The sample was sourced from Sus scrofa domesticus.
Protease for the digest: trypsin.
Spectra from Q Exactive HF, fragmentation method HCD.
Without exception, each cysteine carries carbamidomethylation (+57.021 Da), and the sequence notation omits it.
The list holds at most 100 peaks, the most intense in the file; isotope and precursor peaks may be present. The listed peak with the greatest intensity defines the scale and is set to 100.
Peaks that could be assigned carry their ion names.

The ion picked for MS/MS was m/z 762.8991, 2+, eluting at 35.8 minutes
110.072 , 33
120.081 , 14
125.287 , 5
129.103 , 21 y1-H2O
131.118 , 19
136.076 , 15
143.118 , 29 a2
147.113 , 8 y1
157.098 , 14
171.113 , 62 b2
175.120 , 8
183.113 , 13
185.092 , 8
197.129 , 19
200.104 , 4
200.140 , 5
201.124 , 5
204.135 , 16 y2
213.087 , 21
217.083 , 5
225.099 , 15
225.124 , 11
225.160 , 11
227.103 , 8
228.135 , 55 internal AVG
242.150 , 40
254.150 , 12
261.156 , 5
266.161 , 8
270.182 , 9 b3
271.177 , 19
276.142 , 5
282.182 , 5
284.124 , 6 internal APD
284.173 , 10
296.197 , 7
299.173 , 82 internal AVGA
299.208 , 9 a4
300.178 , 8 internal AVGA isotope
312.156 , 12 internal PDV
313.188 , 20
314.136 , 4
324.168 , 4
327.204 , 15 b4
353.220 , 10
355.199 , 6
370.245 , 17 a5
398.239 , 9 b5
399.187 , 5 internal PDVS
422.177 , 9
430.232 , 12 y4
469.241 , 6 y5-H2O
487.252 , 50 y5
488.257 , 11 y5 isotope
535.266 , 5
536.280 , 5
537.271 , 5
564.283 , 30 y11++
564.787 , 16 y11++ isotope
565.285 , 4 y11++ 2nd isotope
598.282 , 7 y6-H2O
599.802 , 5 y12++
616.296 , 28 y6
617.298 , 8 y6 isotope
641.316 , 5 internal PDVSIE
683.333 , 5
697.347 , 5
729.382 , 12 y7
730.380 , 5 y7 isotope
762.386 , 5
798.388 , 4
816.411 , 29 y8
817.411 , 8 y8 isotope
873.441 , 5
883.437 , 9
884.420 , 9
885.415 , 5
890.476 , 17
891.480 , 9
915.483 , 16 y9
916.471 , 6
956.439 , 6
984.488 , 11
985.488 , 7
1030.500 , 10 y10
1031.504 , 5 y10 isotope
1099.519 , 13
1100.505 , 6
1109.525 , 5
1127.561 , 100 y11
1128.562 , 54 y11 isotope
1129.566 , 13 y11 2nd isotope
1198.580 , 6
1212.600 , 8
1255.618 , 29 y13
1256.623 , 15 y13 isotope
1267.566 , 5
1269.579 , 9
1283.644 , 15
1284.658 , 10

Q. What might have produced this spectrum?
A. VAVGAPDVSIEGPEGK (secure, 99%)

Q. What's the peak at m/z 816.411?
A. The ion observed at m/z 816.411 is y8. It represents the last 8 residues (SIEGPEGK), charge 1+.

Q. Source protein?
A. AHNAK nucleoprotein (AHNAK, A0ABB5UP96), residues 784 to 799 (other genes whose proteins hold it: 10).

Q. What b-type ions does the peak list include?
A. b2, b3, b4 and b5.

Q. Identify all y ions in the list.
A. y1, y2, y4, y5, y6, y7, y8, y9, y10, y11, y12 and y13.